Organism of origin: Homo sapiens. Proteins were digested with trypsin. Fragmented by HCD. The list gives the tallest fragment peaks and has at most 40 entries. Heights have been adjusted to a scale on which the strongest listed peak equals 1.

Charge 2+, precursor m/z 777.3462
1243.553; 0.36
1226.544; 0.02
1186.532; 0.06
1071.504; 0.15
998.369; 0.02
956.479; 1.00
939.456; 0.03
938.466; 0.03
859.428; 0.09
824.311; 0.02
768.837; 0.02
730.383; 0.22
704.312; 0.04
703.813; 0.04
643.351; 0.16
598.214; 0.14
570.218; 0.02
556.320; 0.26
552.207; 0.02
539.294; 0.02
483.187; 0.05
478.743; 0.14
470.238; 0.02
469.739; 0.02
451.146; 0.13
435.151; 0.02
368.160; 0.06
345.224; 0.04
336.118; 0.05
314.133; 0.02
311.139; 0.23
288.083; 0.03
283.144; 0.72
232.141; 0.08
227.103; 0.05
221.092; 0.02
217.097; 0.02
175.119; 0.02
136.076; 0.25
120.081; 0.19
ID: FYGDDPQ[Deamidated]SSPNLGR
Match probability: 99%
Molecular formula: C67H96N18O25 | Theoretical neutral mass: 1552.6794 Da | Explained intensity: 98% | Bond coverage: 12 of 13 | Organism: Homo sapiens | Neutral mass: 1552.678 Da
Fragment matches: 120.08 [immonium F]; 136.08 [immonium Y]; 175.12 [y1+]; 221.09 [internal-YG]; 227.10 [internal-PQ[Deamidated]]; 232.14 [y2+]; 283.14 [a2+]; 288.08 [internal-GDD]; 311.14 [b2+]; 314.13 [internal-PQ[Deamidated]S]; 336.12 [internal-YGD]; 345.22 [y3+]; 368.16 [b3+]; 451.15 [internal-YGDD]; 469.74 [y9-H2O++]; 470.24 [y9-H2O++ iso1]; 478.74 [y9++]; 483.19 [b4+]; 539.29 [y5-NH3+]; 556.32 [y5+]; 570.22 [a5+]; 598.21 [b5+]; 643.35 [y6+]; 703.81 [y13++]; 704.31 [y13++ iso1]; 730.38 [y7+]; 768.84 [precursor-NH3++]; 824.31 [b7+]; 859.43 [y8+]; 938.47 [y9-H2O+]; 939.46 [y9-NH3+]; 956.48 [y9+]; 998.37 [b9+]; 1071.50 [y10+]; 1186.53 [y11+]; 1243.55 [y12+]